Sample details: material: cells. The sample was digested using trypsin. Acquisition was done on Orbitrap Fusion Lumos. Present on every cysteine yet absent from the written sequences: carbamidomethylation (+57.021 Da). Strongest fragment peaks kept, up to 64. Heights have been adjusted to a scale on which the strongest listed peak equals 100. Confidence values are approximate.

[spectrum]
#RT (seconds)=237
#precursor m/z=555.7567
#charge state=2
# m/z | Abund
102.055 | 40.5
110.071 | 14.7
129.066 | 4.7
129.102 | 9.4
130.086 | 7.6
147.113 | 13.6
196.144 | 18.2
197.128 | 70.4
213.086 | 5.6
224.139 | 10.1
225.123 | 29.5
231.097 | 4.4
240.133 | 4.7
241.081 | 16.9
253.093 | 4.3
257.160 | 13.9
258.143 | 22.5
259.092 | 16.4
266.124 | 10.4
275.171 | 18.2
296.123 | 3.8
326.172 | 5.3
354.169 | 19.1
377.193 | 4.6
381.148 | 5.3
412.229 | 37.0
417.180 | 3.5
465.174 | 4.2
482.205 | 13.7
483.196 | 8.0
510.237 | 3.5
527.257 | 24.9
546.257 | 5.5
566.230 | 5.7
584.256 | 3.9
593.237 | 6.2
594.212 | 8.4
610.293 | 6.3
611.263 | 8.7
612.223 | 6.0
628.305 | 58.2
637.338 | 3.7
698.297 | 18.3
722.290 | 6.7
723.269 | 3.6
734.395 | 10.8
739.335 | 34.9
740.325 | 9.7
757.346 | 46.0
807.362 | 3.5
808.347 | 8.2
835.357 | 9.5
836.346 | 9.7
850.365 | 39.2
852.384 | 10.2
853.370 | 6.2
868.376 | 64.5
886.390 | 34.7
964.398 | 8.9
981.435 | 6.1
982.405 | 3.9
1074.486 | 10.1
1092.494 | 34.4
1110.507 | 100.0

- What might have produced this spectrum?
  (pyro)-QLEETQHDK 0.99

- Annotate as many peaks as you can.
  {"147.113": "y1", "527.257": "y4", "628.305": "y5", "757.346": "y6", "886.390": "y7", "225.123": "b2", "354.169": "b3", "584.256": "b5", "964.398": "b8", "129.102": "y1-H2O", "130.086": "y1-NH3", "610.293": "y5-H2O", "739.335": "y6-H2O", "740.325": "y6-NH3", "868.376": "y7-H2O", "197.128": "a2", "326.172": "a3", "1110.507": "precursor", "213.086": "internal ET-H2O", "231.097": "internal ET", "241.081": "internal EE-H2O", "253.093": "internal HD", "259.092": "internal EE", "266.124": "internal QH", "102.055": "immonium E", "110.071": "immonium H"}

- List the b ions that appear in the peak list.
  b2, b3, b5 and b8.

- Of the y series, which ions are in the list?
  y1, y4, y5, y6 and y7.

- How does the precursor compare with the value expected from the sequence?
  The calculated value is m/z 555.7567, and the resulting error is -0.1 ppm.